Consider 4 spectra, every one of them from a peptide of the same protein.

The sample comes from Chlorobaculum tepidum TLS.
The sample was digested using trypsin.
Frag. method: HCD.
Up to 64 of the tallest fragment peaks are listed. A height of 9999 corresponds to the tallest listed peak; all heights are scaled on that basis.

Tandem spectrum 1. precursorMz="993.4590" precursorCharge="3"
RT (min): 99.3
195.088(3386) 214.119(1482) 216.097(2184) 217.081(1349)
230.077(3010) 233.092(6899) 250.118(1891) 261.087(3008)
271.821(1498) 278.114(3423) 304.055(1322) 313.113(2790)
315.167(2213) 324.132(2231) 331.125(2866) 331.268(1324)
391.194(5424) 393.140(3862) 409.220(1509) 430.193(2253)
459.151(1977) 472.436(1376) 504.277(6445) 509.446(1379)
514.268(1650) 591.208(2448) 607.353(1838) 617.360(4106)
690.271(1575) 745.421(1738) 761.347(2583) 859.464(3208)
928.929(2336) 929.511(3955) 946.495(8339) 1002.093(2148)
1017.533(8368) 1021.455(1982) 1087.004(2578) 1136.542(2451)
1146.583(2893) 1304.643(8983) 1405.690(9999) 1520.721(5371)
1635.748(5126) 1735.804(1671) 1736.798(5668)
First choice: YNDTNVVIEGHTDN[Deamidated]TGTEASNQILSER
Posterior probability: 98%
Other possibilities: n/a
Peak identities:
mz,ion
391.194,y3
504.277,y4
617.360,y5
745.421,y6
859.464,y7
946.495,y8
1017.533,y9
1146.583,y10
1304.643,y12
1405.690,y13
1520.721,y14
1635.748,y15
1736.798,y16
1087.004,y20^2+
1136.542,y21^2+
278.114,b2
393.140,b3
1021.455,y19-18^2+
261.087,b2-17
591.208,b5-17
690.271,b6-17
250.118,a2
195.088,GH internal
214.119,NV internal
216.097,TN internal
217.081,DT internal
230.077,ND internal
313.113,NDT-18 internal
315.167,TNV internal
324.132,EGH internal
331.125,NDT internal
430.193,DTNV internal

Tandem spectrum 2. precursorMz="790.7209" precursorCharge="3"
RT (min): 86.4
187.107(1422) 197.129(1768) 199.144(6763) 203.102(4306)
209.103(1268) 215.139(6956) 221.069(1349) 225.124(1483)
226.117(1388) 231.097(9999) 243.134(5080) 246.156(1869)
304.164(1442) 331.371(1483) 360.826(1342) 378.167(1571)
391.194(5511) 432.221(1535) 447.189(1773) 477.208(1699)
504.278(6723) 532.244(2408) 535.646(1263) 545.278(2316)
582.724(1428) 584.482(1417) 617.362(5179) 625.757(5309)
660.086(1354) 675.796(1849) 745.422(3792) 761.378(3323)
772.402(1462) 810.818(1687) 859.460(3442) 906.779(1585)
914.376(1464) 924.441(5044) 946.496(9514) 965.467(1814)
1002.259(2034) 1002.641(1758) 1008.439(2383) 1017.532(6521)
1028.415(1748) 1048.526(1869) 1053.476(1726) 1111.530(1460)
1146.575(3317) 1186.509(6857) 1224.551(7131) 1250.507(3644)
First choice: VVIEGHTDNTGTEASNQILSER
Posterior probability: 99%
Other possibilities: n/a
Peak identities:
mz,ion
304.164,y2
391.194,y3
504.278,y4
617.362,y5
745.422,y6
859.460,y7
946.496,y8
1017.532,y9
1146.575,y10
199.144,b2
965.467,b9

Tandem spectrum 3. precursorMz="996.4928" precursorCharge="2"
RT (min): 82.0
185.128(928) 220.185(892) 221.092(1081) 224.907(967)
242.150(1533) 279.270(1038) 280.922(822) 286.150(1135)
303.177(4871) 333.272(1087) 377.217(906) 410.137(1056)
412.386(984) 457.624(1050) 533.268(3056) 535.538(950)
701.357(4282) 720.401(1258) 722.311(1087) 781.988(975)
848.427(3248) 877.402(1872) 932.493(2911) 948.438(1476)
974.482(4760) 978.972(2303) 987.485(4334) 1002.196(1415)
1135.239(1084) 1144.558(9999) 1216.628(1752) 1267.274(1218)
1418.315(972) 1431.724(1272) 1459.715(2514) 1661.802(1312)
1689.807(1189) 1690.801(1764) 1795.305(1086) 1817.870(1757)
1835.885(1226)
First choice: AIGYGETRPVATNETEAGR
Posterior probability: 99%
Other possibilities: n/a
Peak identities:
mz,ion
303.177,y3
533.268,y5
877.402,y8
948.438,y9
1144.558,y11
701.357,y13^2+
185.128,b2
242.150,b3
848.427,b8
1216.628,b12
1459.715,b14
1689.807,b16
1817.870,b18
286.150,y3-17
1431.724,a14
1661.802,a16
987.485,p-18^2+
221.092,GY internal
1690.801,b16 isotope

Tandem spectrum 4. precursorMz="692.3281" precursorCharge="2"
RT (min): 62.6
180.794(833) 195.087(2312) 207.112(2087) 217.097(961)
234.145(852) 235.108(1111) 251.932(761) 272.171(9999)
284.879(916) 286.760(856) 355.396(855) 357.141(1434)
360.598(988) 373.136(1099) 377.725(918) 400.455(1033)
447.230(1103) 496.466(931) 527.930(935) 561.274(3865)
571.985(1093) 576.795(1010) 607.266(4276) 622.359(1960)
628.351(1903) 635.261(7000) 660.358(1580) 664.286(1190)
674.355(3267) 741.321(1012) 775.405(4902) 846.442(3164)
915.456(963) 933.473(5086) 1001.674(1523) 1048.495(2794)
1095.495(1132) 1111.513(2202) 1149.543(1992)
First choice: FSTDSATLNANSR
Posterior probability: 99%
Other possibilities: n/a
Peak identities:
mz,ion
447.230,y4
561.274,y5
674.355,y6
775.405,y7
846.442,y8
933.473,y9
1048.495,y10
1149.543,y11
235.108,b2
915.456,y9-18
217.097,b2-18
207.112,a2

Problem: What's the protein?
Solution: OmpA family protein (CT1353, Q8KCR0).

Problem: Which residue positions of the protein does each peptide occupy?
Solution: FSTDSATLNANSR (114-126), YNDTNVVIEGHTDNTGTEASNQILSER (139-165), VVIEGHTDNTGTEASNQILSER (144-165), AIGYGETRPVATNETEAGR (186-204).

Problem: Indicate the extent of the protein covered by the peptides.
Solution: Sequence coverage is 26% (59 of 231 residues).